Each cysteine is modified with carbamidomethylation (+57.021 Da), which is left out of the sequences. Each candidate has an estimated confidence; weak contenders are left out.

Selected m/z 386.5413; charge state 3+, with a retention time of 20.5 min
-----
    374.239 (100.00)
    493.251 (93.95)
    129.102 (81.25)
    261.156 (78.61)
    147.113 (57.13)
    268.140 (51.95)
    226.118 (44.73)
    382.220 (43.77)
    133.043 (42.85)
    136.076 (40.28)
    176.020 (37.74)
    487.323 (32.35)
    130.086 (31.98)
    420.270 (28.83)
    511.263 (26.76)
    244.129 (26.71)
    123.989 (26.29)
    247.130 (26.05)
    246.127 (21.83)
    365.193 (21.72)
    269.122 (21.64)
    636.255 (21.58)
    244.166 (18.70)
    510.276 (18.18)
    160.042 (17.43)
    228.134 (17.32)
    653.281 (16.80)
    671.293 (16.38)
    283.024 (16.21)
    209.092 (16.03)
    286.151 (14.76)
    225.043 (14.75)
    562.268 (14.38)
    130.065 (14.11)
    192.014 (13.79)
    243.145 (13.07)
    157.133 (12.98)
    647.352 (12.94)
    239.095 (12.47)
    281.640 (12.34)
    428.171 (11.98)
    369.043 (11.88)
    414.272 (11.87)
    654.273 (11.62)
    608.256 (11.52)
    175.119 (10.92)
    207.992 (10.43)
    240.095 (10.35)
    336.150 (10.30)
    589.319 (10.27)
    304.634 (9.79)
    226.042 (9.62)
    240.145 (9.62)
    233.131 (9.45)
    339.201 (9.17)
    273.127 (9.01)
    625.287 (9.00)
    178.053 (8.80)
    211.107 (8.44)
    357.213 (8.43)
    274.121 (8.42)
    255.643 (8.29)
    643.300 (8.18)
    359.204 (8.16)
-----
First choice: ERPQCILNK, probability 99%
Elemental formula: C48H84N16O15S | Mass error: -0.2 ppm | Intensity explained: 65% | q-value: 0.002 | Observed mass: 1156.602 Da | Order not shown by the fragments: E1-R2, P3-Q4
Peak labels: 129.10 y1-H2O; 130.09 y1-NH3; 133.04 imm C(cam); 147.11 y1; 226.12 int(PQ); 228.13 int(LN); 243.15 y2-H2O; 244.13 y2-NH3; 244.17 y4++; 246.13 int(CI-CO); 247.13 b4-H2O++; 261.16 y2; 268.14 b2-H2O; 269.12 b2-NH3; 274.12 int(CI); 286.15 b2; 336.15 b5++; 357.21 y3-NH3; 365.19 b3-H2O; 374.24 y3; 382.22 int(RPQ); 487.32 y4; 493.25 b4-H2O; 511.26 b4; 643.30 a5; 647.35 y5; 653.28 b5-H2O; 671.29 b5

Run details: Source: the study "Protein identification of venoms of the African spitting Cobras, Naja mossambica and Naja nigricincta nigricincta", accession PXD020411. Organisms in this study: Naja mossambica and Naja nigricincta nigricincta. Recorded for this sample: material: venom; extract: unstained SDS-PAGE, in-gel trypsin digestion; method: DDA re-run with precursor exclusion list. The proteins were cleaved with trypsin.